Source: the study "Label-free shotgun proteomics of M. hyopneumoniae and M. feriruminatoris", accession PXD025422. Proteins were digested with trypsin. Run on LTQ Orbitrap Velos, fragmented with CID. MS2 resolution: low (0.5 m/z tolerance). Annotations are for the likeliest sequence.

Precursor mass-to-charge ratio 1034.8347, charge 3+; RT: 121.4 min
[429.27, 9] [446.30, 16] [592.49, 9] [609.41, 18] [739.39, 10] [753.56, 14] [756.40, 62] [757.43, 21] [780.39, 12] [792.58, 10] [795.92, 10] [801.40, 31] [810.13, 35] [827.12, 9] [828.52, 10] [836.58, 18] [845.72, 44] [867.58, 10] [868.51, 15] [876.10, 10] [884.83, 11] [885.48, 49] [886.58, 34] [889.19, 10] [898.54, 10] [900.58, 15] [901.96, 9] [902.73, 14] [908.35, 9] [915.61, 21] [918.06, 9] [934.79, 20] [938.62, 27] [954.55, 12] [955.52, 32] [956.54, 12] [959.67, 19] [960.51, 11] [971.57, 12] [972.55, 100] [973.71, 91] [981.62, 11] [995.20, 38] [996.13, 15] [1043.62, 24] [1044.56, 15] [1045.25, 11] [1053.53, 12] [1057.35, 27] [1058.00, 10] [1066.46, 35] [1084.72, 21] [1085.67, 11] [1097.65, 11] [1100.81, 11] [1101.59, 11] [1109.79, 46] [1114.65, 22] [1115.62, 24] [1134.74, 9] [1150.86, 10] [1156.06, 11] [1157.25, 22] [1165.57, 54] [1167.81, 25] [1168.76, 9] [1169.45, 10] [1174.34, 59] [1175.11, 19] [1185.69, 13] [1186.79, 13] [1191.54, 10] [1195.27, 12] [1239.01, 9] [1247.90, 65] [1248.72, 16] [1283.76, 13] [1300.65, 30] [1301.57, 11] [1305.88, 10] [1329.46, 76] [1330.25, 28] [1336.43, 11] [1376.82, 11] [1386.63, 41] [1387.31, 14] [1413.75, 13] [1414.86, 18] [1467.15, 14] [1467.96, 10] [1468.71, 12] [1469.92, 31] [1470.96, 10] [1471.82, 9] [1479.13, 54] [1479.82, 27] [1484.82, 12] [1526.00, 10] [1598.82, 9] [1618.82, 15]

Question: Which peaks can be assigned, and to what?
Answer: 429.27 [y4-NH3], 446.30 [y4], 609.41 [y5], 739.39 [y6-NH3], 753.56 [b15^2], 756.40 [y6], 757.43 [y6 isotope], 810.13 [b16^2], 836.58 [b8 or b17-H2O^2], 845.72 [b17^2], 884.83 [y17^2], 885.48 [y7], 886.58 [y7 isotope], 901.96 [b18^2], 959.67 [b19^2], 972.55 [y8], 995.20 [b20^2], 1043.62 [y9], 1044.56 [y9 isotope], 1066.46 [b22^2], 1109.79 [b23^2], 1114.65 [y10], 1174.34 [b24^2], 1185.69 [y11], 1247.90 [b25^2], 1300.65 [y12], 1301.57 [y12 isotope], 1329.46 [b26^2], 1386.63 [b27^2], 1413.75 [y13], 1414.86 [b28^2], 1469.92 [b29-H2O^2], 1479.13 [b29^2], 1484.82 [y14], 1618.82 [b16]

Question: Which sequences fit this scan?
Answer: ESGFNPGFKGENAVAIAIDAAASEFYNGQK (high, 99%)